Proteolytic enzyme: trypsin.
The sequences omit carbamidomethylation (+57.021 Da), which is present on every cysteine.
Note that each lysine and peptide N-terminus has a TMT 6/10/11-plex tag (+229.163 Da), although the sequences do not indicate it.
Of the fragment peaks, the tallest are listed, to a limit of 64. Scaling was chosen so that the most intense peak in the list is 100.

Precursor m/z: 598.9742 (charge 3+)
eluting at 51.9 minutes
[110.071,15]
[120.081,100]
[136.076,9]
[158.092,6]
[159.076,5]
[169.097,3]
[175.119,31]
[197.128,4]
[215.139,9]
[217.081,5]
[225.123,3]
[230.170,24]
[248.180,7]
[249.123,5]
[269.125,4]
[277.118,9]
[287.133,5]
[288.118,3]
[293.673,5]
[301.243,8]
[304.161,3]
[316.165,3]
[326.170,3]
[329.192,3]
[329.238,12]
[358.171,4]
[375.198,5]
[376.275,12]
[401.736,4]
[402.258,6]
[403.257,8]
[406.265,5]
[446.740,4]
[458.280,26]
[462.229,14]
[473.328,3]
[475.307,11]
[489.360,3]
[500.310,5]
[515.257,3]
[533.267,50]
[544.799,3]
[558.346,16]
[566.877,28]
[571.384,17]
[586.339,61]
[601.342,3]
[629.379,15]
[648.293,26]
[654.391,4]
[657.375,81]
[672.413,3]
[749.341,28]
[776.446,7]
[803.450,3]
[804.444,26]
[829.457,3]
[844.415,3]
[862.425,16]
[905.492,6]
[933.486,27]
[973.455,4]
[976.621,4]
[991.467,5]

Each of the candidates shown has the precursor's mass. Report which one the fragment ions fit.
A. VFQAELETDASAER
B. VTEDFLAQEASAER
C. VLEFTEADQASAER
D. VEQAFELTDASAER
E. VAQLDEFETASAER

It's D: VEQAFELTDASAER. Count the b and y ions that match: 10 for A, 6 for B, 6 for C, 15 for D and 6 for E.

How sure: very high
What each peak is:
Imm-F: 120.08
y1-NH3+: 158.09
int(AS): 159.08
y1+: 175.12
int(LT-H2O): 197.13
int(LT): 215.14
int(TD): 217.08
whole tag: 230.17
int(FE-CO): 249.12
int(FE): 277.12
y2-NH3+: 287.13
int(TDA): 288.12
a1+: 301.24
y2+: 304.16
b1+: 329.24
y3-NH3+: 358.17
y3+: 375.20
b2+: 458.28
y4+: 462.23
y5-H2O+: 515.26
y5+: 533.27
a3+: 558.35
b3+: 586.34
a4+: 629.38
y6+: 648.29
b4+: 657.38
y7+: 749.34
a5+: 776.45
b5+: 804.44
y8-H2O+: 844.42
y8+: 862.43
a6+: 905.49
b6+: 933.49
y9-H2O+: 973.46
y9+: 991.47